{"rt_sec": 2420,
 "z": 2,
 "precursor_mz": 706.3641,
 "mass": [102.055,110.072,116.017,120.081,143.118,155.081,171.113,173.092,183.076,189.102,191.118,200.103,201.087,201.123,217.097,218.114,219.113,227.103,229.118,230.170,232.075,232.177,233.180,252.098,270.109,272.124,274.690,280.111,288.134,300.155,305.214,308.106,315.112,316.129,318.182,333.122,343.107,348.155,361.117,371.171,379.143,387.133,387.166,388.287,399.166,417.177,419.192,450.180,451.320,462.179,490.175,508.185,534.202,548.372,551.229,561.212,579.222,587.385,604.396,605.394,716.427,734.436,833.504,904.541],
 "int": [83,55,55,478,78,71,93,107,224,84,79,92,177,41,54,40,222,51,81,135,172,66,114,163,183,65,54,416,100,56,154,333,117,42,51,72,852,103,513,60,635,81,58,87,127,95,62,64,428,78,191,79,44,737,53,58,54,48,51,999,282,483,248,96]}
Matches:
1) EAC[Carbamidomethyl]FAVEGPK[TMTpro] (0.99)
Elemental formula: C56[13C]7H99N13[15N]2O19S
Calculated mass: 1410.7138 Da
Explained intensity: 79%
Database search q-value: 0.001
Protein's organism: Bos taurus
Neutral mass: 1410.714 Da
Residues whose order the peaks leave open: E1-A2
Fragment matches: y1 = 451.320 | y2 = 548.372 | y3 = 605.394 | y4 = 734.436 | y5 = 833.504 | y6 = 904.541 | b2 = 201.087 | b3 = 361.117 | b4 = 508.185 | b5 = 579.222 | y3-H2O = 587.385 | y4-H2O = 716.427 | b2-H2O = 183.076 | b3-H2O = 343.107 | b4-H2O = 490.175 | b5-H2O = 561.212 | a1 = 102.055 | a2 = 173.092 | a3 = 333.122 | a5 = 551.229 | AV-CO internal = 143.118 | GP internal = 155.081 | AV internal = 171.113 | FA-CO internal = 191.118 | VE-CO internal = 201.123 | FA internal = 219.113 | VE internal = 229.118 | AC[Carbamidomethyl] internal = 232.075 | C[Carbamidomethyl]F-CO internal = 280.111 | AVE internal = 300.155 | C[Carbamidomethyl]F internal = 308.106 | FAV internal = 318.182 | AC[Carbamidomethyl]F internal = 379.143 | AC[Carbamidomethyl]FA internal = 450.180 | imm F = 120.081 | tag ion = 305.214

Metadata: In terms of species, the sample is from Homo sapiens. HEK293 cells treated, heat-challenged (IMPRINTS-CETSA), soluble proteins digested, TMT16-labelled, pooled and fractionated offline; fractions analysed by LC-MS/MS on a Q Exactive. Experimental condition: strain: HEK293; material: cells; fraction: 2. Protease for the digest: trypsin. Spectra from Q Exactive, fragmentation method HCD.